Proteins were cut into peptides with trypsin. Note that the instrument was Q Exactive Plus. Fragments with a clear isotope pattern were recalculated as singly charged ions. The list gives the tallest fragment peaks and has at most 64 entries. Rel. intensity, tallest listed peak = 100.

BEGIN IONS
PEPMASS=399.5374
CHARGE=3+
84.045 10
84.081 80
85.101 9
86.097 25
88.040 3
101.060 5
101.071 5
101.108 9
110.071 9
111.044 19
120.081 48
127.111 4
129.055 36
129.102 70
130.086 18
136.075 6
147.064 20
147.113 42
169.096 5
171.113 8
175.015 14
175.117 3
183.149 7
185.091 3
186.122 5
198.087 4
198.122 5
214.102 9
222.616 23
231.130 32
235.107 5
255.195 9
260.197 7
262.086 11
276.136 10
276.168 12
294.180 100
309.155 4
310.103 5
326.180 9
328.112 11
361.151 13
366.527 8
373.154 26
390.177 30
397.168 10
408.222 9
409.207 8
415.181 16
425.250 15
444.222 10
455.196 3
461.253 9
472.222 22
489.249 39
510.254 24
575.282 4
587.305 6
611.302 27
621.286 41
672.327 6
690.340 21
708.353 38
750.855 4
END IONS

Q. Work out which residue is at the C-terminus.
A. Lysine (K)

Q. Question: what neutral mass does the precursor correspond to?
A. Evaluating 3 × (m/z − 1.00728) gives 1195.590 Da.

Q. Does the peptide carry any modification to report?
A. Yes, this peptide has oxidation on M2.

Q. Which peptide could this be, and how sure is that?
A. KM[Oxidation]NVPTTDFK
Match probability: 0.99

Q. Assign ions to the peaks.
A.
294.180  y2
84.081  immonium K-NH3
129.102  y1-H2O
120.081  immonium F
147.113  y1
489.249  b4
708.353  y6
390.177  b3
611.302  y5
373.154  b3-NH3
510.254  y4
472.222  b4-NH3
690.340  y6-H2O
130.086  y1-NH3
415.181  internal PTTD
425.250  b4-CH4SO
361.151  internal M[Oxidation]NV
276.168  y2-H2O
262.086  internal M[Oxidation]N
276.136  b2
326.180  b3-CH4SO
101.108  a1
461.253  a4
409.207  y3
88.040  immonium D

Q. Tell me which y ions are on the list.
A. y1, y2, y3, y4, y5 and y6.

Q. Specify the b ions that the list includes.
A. b2, b3 and b4.